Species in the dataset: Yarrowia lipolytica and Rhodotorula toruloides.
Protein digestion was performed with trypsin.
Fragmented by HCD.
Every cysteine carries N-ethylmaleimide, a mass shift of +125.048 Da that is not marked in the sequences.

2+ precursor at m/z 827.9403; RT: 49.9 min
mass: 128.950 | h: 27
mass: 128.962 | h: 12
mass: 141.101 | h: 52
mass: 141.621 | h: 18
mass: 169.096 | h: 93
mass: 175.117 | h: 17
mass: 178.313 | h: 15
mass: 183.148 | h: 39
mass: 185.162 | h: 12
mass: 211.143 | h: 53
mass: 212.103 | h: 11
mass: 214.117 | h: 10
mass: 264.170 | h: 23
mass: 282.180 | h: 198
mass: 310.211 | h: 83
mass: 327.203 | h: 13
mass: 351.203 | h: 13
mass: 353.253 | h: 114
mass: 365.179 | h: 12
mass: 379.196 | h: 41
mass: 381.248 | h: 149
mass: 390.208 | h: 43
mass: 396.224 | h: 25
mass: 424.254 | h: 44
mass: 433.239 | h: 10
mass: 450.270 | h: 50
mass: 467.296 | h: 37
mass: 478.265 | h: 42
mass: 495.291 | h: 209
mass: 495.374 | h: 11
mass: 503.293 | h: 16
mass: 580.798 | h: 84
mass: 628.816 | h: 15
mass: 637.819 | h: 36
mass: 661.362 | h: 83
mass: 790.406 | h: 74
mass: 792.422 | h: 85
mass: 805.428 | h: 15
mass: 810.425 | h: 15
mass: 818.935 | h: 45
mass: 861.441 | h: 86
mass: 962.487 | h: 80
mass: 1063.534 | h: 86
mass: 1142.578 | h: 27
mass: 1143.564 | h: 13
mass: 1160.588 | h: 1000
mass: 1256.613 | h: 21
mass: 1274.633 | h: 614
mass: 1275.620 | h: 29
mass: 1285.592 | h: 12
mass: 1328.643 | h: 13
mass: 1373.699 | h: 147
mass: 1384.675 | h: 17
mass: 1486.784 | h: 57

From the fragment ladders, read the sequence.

Precursor m/z = 827.9403, charge = 2+, neutral mass = 1653.866 Da.

Reading from the C-terminal end, the y series starts at water plus a proton (19.018):
y1 175.117: +156.099 = R
y3 390.208: +215.091 = perhaps N + T, or Q + S (order unknown)
y4 503.293: +113.085 = L/I
y6 661.362: +158.069 = perhaps A + S, or G + T (order unknown)
y7 790.406: +129.044 = E
y8 861.441: +71.035 = A
y9 962.487: +101.046 = T
y10 1063.534: +101.047 = T
y11 1160.588: +97.054 = P
y12 1274.633: +114.045 = N
y13 1373.699: +99.066 = V
y14 1486.784: +113.085 = L/I
From the end of the y ladder to the whole peptide (MH+): 168.09 = perhaps A + P (order unknown)

b ions read from the N-terminal end; the starting point is a proton (1.007):
b2 169.096: +168.089 = perhaps A + P (order unknown)
b3 282.180: +113.084 = L/I
b4 381.248: +99.068 = V
b5 495.291: +114.043 = N

What the steps support is [gap 168.089]LVNPTTAE[gap 158.069]L[gap 215.091]R; they leave the rest open. Leu and Ile weigh the same, so both are written L.

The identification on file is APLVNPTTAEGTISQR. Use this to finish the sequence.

Gap 168.089 -> AP (168.090)
Gap 158.069 -> GT (158.069)
Gap 215.091 -> SQ (215.091)
Its calculated mass is 1653.869 Da, and the precursor gives 1653.866.

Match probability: 99%
Identified fragments: 141.101 (a2); 169.096 (b2); 175.117 (y1); 183.148 (int(PL-28)); 211.143 (int(PL)); 212.103 (int(NP)); 214.117 (int(VN)); 264.170 (b3-18); 282.180 (b3); 310.211 (int(PLV)); 327.203 (int(LVN)); 353.253 (a4); 381.248 (b4); 390.208 (y3); 424.254 (int(PLVN)); 467.296 (a5); 478.265 (b5-17); 495.291 (b5); 503.293 (y4); 580.798 (y11^2+); 628.816 (y12-18^2+); 637.819 (y12^2+); 661.362 (y6); 790.406 (y7); 792.422 (y15^2+); 818.935 (precursor-18^2+); 861.441 (y8); 962.487 (y9); 1063.534 (y10); 1142.578 (y11-18); 1143.564 (y11-17); 1160.588 (y11); 1256.613 (y12-18); 1274.633 (y12); 1373.699 (y13); 1486.784 (y14)